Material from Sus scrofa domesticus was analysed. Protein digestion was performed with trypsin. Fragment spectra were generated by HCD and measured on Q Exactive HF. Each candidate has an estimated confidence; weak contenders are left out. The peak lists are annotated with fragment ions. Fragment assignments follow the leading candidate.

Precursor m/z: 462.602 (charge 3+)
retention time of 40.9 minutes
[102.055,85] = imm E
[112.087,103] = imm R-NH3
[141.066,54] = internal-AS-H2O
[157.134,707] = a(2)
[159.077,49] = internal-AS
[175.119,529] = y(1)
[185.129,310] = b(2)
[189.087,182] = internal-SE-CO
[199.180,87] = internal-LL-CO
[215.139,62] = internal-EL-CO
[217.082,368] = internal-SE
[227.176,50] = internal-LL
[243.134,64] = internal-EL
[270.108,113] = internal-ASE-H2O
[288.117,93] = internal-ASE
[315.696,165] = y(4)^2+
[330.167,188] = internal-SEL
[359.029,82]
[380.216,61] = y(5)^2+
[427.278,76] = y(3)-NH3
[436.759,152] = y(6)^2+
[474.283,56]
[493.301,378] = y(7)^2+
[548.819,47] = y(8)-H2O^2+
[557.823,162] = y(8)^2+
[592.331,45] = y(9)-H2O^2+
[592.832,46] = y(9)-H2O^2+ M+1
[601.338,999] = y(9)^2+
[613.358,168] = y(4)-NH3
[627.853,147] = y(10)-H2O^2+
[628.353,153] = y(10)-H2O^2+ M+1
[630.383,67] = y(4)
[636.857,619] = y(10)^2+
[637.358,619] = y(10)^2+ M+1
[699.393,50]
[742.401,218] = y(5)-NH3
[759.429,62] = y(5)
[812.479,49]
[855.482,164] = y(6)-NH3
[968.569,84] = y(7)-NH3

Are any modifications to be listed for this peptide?
No, none to report.

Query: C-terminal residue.
Residue: arginine (R).

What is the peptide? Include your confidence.
1. LASELLEWIRR (0.99)

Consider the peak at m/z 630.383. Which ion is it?
It is y(4) at m/z 630.383: the last 4 residues (WIRR), charge 1+.

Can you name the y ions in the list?
y1, y4, y5, y6, y7, y8, y9 and y10.

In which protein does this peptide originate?
Actinin alpha 2 (ACTN2, A0A8D1QD64), residues 289 to 299; number of other genes with the same peptide: 16.